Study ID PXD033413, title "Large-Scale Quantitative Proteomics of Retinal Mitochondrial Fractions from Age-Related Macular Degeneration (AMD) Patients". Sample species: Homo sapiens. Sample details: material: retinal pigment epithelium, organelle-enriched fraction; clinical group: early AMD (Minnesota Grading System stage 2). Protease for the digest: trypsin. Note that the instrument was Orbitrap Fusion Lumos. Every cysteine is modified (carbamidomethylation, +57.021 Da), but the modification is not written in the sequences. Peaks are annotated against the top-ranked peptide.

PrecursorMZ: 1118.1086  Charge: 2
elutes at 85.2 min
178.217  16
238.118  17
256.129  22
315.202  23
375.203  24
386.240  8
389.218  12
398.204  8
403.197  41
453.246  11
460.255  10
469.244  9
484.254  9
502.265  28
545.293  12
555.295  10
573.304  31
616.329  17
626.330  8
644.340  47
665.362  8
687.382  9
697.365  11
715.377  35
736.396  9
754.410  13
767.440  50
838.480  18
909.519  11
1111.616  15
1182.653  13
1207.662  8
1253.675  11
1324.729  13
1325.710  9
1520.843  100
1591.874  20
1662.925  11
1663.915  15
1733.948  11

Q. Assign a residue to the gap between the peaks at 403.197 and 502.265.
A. The interval measures 99.068 and matches valine (V), residue mass 99.068.

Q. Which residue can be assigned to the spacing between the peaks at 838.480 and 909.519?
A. The gap amounts to 71.039; the matching residue is alanine (A) at residue mass 71.037.

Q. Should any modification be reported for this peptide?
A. The answer is no.

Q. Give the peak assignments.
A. 315.20 (y3); 386.24 (y4); 767.44 (y9); 838.48 (y10); 909.52 (y11); 1111.62 (y13); 1182.65 (y14); 1253.68 (y15); 1324.73 (y16); 1520.84 (y18); 1591.87 (y19); 1662.93 (y20); 1733.95 (y21); 256.13 (b3); 403.20 (b4); 502.27 (b5); 573.30 (b6); 644.34 (b7); 715.38 (b8); 238.12 (b3-18); 484.25 (b5-18); 555.30 (b6-18); 626.33 (b7-18); 697.37 (b8-18); 375.20 (a4); 687.38 (a8); 389.22 (internal-AFVA); 453.25 (internal-PAAAAA); 1663.92 (y20+i)

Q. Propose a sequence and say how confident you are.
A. PSAFVAAAPVAAATTAAPAAAAAPAK (99%)

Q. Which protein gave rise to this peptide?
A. Large ribosomal subunit protein uL10 (RPLP0, P05388), residues 272 to 297.

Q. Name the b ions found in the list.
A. b3, b4, b5, b6, b7 and b8.